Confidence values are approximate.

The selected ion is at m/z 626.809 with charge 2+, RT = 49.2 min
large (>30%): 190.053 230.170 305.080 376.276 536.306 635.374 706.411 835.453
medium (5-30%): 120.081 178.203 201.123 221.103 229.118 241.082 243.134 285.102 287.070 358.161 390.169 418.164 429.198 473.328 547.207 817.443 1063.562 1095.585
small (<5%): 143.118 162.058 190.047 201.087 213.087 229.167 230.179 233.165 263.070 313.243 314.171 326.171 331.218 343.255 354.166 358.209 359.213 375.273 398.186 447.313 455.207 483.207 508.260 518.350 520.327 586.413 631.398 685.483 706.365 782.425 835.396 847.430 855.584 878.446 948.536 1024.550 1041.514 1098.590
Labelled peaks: 162.058 a(1) | 190.053 b(1) | 201.087 internal EA | 201.123 internal DL-CO | 229.118 internal DL | 230.170 cleaved tag | 241.082 b(2)-CH4SO | 243.134 internal LE | 287.070 b(2)-H2O | 305.080 b(2) | 314.171 internal LEA | 354.166 b(3)-CH4SO | 358.161 internal DLE | 376.276 y(1) | 390.169 a(3) | 418.164 b(3) | 429.198 internal DLEA | 483.207 b(4)-CH4SO | 536.306 y(2) | 547.207 b(4) | 635.374 y(3) | 706.411 y(4) | 817.443 y(5)-H2O | 835.453 y(5) | 948.536 y(6) | 1063.562 y(7)
Call: [+42.0106]-M[+15.9949]DLEAVC[+57.0215]K[+229.1629]
How sure: 99%
Mods: acetylation on the N-terminus, oxidation on M1, carbamidomethylation on C7 and a TMT 6/10/11-plex tag on K8; Molecular formula: C49[13C]4H90N11[15N]O18S2; Theoretical neutral mass: 1251.6042 Da; Explained intensity: 79%; Taxon: Mus musculus; Observed mass: 1251.603 Da; Residues the ladder does not order: none

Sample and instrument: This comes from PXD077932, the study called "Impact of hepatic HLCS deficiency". Organism: Mus musculus. Sample details: run type: fraction series; material: liver; genotype: Hlcs floxed; time: 24 h fasted; tmt mix: eGFP-injected control and iCre-injected Hlcs liver knockout; fraction: 5. enzyme=trypsin. Instrument: Orbitrap Fusion Lumos; fragmentation: HCD.